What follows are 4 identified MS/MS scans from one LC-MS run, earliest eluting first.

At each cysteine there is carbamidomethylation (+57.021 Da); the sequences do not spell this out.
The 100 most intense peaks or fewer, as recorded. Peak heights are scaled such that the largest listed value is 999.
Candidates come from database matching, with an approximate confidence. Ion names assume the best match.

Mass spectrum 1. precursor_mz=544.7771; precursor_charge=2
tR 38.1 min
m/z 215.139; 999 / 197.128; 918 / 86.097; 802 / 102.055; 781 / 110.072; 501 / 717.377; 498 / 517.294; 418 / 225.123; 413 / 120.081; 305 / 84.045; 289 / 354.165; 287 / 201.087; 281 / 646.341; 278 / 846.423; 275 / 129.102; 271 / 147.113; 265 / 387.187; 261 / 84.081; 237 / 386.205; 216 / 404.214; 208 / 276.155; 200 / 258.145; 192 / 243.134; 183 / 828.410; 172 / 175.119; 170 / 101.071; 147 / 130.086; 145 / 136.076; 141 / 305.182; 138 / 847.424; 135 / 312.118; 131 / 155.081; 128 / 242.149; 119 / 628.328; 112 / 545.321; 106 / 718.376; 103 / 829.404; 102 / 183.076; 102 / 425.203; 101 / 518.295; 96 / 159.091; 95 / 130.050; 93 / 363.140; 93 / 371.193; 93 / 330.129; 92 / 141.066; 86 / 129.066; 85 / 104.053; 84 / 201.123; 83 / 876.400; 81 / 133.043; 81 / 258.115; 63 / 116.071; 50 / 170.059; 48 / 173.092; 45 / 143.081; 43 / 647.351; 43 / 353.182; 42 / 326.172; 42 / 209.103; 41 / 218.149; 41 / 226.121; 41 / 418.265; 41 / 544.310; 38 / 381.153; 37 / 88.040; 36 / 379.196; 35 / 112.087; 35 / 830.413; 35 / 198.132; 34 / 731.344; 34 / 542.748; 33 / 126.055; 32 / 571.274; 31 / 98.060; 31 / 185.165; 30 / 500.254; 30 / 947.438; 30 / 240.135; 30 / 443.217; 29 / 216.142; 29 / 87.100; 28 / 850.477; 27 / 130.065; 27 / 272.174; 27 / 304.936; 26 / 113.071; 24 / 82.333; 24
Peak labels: a_2 215.139; immonium L/I 86.097; a_1 102.055; y_6 717.377; y_4 517.294; b_2-H2O 225.123; immonium E-H2O 84.045; b_3-H2O 354.165; int EA 201.087; y_5 646.341; y_7 846.423; y_1-H2O 129.102; y_1 147.113; y_3-NH3 387.187; immonium K-NH3 84.081; y_3-H2O 386.205; y_3 404.214; y_2 276.155; y_2-H2O 258.145; b_2 243.134; y_7-H2O 828.410; immonium Q 101.071; y_1-NH3 130.086; y_7 iso1 847.424; int EAE-H2O 312.118; int LQ 242.149; y_5-H2O 628.328; y_6 iso1 718.376; int EA-H2O 183.076; b_4-H2O 425.203; y_4 iso1 518.295; int ELQ 371.193; int EAE 330.129; int EA-CO 173.092; int ELQ-H2O 353.182; b_4 443.217; a_2 iso1 216.142; immonium L/I iso1 87.100
Ranked matches:
  ELEAELQEK [0.99]
Matched intensity: 67%
Cleavages seen: 7 of 8
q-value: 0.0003
Protein's organism: Dreissena polymorpha

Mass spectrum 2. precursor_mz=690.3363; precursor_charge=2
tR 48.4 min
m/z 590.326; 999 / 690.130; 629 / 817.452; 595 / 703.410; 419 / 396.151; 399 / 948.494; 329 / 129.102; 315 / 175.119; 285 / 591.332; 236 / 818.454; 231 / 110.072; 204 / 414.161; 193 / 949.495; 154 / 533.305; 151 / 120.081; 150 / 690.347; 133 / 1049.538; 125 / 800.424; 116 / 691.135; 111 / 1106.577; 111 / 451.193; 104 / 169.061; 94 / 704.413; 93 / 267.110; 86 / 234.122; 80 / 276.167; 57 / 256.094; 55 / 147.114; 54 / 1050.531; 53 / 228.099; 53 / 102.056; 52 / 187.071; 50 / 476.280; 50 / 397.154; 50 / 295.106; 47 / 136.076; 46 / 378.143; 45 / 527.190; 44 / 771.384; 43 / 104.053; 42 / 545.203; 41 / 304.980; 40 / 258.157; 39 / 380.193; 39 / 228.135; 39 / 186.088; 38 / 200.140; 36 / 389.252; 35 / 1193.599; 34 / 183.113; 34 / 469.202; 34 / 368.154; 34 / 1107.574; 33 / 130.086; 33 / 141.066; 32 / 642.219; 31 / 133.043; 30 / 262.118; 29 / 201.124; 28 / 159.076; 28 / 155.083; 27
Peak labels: y_6 590.326; y_8 817.452; y_7 703.410; y_9 948.494; y_1 175.119; y_6 iso1 591.332; y_8 iso1 818.454; b_5-H2O 414.161; y_9 iso1 949.495; y_5 533.305; y_10 1049.538; y_8-NH3 800.424; b_2-H2O 169.061; y_7 iso1 704.413; y_2 276.167; b_3-H2O 256.094; a_1 102.056; b_2 187.071; y_4 476.280; immonium M 104.053; b_6-H2O 545.203; y_2-H2O 258.157; int NL 228.135; int NL-CO 200.140; y_3 389.252; y_12 1193.599; int SL-H2O 183.113; int SL 201.124; a_2 159.076
Ranked matches:
  EGSGTMNLGGSLTR [0.99]
Matched intensity: 60%
Cleavages seen: 11 of 13
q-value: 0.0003
Protein's organism: Dreissena polymorpha

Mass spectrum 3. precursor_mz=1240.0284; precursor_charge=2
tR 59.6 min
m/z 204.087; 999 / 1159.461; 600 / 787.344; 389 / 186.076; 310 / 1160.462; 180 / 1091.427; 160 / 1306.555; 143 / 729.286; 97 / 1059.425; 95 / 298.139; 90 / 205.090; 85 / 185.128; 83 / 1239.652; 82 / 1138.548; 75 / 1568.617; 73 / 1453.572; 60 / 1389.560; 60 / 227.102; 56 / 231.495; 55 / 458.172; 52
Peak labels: y_10 1159.461; y_7 787.344; y_10 iso1 1160.462; y_19 2+ 1091.427; y_11 1306.555; y_19-CH4SO 2+ 1059.425; int PEA 298.139; b_2 185.128; y_13 1568.617; y_12 1453.572; y_12-CH4SO 1389.560; int PE 227.102; int PEAC 458.172
Ranked matches:
  ALLPEACGVDM[Oxidation]FPCDGAQCHSK [0.90]
Matched intensity: 55%
Cleavages seen: 7 of 21
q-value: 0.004

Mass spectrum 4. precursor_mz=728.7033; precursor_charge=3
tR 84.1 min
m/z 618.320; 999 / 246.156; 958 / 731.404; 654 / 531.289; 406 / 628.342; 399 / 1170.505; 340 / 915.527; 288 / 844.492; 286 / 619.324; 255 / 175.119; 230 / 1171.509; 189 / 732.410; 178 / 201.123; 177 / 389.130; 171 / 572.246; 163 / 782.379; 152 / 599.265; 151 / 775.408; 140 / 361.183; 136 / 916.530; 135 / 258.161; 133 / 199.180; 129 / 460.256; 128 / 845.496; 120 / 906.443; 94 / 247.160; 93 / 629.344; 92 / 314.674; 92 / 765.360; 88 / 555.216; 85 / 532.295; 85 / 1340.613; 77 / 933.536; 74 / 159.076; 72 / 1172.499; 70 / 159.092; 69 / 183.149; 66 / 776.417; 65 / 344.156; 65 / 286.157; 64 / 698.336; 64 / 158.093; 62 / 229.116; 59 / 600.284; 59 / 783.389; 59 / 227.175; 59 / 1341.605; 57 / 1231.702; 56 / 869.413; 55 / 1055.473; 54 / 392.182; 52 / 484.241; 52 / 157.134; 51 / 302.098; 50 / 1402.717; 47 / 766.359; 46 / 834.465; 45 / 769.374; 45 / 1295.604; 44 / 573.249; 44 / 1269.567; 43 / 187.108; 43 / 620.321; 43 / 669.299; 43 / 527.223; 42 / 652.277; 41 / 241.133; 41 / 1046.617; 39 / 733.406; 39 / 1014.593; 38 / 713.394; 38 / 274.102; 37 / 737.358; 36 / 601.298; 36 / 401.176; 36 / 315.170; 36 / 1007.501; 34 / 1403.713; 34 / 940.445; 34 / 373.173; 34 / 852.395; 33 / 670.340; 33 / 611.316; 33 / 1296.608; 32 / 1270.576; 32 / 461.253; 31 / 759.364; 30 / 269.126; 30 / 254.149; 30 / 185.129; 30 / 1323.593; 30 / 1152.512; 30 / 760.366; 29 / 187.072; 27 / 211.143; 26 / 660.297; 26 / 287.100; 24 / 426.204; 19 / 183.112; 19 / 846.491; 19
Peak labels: y_6 618.320; y_2 246.156; y_7 731.404; y_5 531.289; b_11 1170.505; y_9 915.527; y_8 844.492; y_6 iso1 619.324; y_1 175.119; b_11 iso1 1171.509; y_7 iso1 732.410; int IS 201.123; int SADD 389.130; b_5 572.246; b_7 782.379; int PISADD 599.265; y_3 361.183; y_9 iso1 916.530; a_2 258.161; int LL-CO 199.180; y_4 460.256; y_8 iso1 845.496; y_2 iso1 247.160; b_7-NH3 765.360; b_5-NH3 555.216; y_5 iso1 532.295; b_13 1340.613; int SA 159.076; immonium W 159.092; int PI-CO 183.149; y_3-NH3 344.156; b_2 286.157; y_1-NH3 158.093; b_7 iso1 783.389; int LL 227.175; b_13 iso1 1341.605; b_8 869.413; b_10 1055.473; int PISAD 484.241; int AL-CO 157.134; int ADD 302.098; y_14 1402.717; b_7-NH3 iso1 766.359; b_5 iso1 573.249; b_12 1269.567; b_6 669.299; b_6-NH3 652.277; y_10 1014.593; y_7-H2O 713.394; int SAD 274.102; y_6-NH3 601.298; b_3 401.176; y_14 iso1 1403.713; b_9 940.445; int SAVD 373.173; b_8-NH3 852.395; b_12 iso1 1270.576; int GNP 269.126; int AL 185.129; b_13-NH3 1323.593; int AD 187.072; int PI 211.143; int DGN 287.100; int IS-H2O 183.112
Ranked matches:
  WVDGNPISADDVALLSAVDAR [0.99]
Matched intensity: 80%
Cleavages seen: 18 of 20
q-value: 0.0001
Protein's organism: Dreissena polymorpha
Further peaks fit a co-eluting peptide: DLYANTVLSGGSTMFPGIADR (3+, m/z 729.03): b_2 229.116; b_3 392.182; y_6 628.342; y_7 775.408; y_8 906.443; y_9 1007.501; y_13 1295.604

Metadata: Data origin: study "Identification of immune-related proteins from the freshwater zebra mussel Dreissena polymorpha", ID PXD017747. Source species: Dreissena polymorpha. The study looks for immune proteins of the zebra mussel Dreissena polymorpha by exposing pooled hemolymph ex vivo for 4 h to the protozoan Cryptosporidium parvum or to RNA poly I:C (a virus mimic), against unexposed controls. Hemocytes and plasma were analysed separately by label-free shotgun proteomics, with five replicates per condition and compartment. The protease here was trypsin. Spectrometer: Q Exactive HF.